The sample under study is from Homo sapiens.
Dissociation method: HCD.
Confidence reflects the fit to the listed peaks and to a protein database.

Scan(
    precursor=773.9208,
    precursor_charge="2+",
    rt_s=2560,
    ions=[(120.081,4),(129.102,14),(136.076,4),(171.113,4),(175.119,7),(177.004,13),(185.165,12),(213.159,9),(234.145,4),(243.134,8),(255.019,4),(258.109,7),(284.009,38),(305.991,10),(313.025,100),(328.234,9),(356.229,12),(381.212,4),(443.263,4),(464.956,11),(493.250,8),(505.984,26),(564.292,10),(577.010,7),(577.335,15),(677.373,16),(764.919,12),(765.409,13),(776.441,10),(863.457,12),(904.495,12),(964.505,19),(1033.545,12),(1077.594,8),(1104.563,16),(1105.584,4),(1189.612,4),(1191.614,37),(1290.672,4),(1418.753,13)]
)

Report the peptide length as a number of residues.
15 residues long.

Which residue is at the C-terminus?
That is arginine (R).

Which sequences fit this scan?
1. KGAVSAEQVIAGFNR [0.99]

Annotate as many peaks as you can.
120.081 Imm-F; 175.119 y1; 328.234 a4; 356.229 b4; 443.263 b5; 493.250 y4; 564.292 y5; 677.373 y6; 764.919 parent-H2O^2+; 765.409 parent-NH3^2+; 776.441 y7; 904.495 y8; 1033.545 y9; 1104.563 y10; 1191.614 y11; 1290.672 y12; 1418.753 y14